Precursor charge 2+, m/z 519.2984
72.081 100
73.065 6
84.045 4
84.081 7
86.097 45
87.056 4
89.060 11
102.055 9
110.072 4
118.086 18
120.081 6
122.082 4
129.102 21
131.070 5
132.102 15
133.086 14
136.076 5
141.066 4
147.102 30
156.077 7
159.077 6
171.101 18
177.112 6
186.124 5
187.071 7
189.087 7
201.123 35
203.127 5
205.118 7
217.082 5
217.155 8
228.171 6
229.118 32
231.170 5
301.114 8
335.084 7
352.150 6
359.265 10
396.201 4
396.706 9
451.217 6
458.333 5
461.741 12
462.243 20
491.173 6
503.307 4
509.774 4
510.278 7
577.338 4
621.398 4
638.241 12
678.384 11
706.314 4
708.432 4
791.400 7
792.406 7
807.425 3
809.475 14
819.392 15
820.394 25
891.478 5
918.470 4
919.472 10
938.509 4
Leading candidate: VETSYVKVL - 99%
PTMs: none; Elemental formula: C48H80N10O15; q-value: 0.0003; Neutral mass: 1036.582 Da; Residues the ladder does not order: V1-E2
Matched peaks: immonium V 72.081 | immonium E-H2O 84.045 | immonium K-NH3 84.081 | immonium L/I 86.097 | immonium E 102.055 | y(1) 132.102 | immonium Y 136.076 | a(2) 201.123 | b(2) 229.118 | y(2) 231.170 | internal TSY 352.150 | y(3) 359.265 | internal TSYV 451.217 | y(4) 458.333 | y(5) 621.398 | y(6) 708.432 | b(7) 807.425 | y(7) 809.475

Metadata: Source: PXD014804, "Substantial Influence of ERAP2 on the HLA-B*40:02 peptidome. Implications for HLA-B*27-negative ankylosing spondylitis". Organism: Homo sapiens. Sample conditions: strain: HMy2.C1R transfected with HLA-B*40:02; material: B lymphoblastoid cells; extract: HLA class I-bound peptides (W6/32 immunoaffinity, acid elution). Was there a digestion step? No, the peptides were measured without protease treatment. How were the spectra acquired? On Q Exactive, using HCD.